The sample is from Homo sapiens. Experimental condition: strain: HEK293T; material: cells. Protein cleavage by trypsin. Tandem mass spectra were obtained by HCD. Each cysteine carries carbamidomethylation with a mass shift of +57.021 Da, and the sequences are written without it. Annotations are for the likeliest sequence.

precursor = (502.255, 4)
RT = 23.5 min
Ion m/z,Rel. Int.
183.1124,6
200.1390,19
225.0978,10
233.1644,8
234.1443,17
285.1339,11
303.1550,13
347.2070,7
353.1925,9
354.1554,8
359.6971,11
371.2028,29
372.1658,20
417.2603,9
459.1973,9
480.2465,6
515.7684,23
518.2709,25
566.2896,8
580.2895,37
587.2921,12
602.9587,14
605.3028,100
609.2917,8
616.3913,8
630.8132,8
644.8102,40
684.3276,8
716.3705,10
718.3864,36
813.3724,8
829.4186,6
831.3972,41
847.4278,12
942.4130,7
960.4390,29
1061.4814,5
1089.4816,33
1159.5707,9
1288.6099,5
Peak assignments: 605.3028 [y5], 644.8102 [b11²⁺], 580.2895 [b10²⁺], 718.3864 [y6], 371.2028 [y3], 518.2709 [y4], 515.7684 [b9²⁺], 372.1658 [int(SFH)], 200.1390 [b2], 234.1443 [y2], 602.9587 [y15³⁺], 303.1550 [y5²⁺], 847.4278 [y7], 587.2921 [y5-H2O], 285.1339 [int(FH)], 359.6971 [y6²⁺], 225.0978 [int(HS)], 459.1973 [int(SFHS)], 353.1925 [y3-H2O], 1159.5707 [b10], 417.2603 [int(FLR)], 616.3913 [b5], 354.1554 [int(SFH-H2O)], 347.2070 [b3], 829.4186 [y7-H2O], 183.1124 [b2-NH3], 1288.6099 [b11]
Interpretation: AKFLRPSDDEELSFHSK
P(correct): 99%
Modified residues: none | Formula: C89H136N24O29 | Calculated mass: 2004.9905 Da | Explained intensity: 74% | Precursor neutral mass: 2004.991 Da | Residues the ladder does not order: A1-K2, L4-R5, P6-D9, S16-K17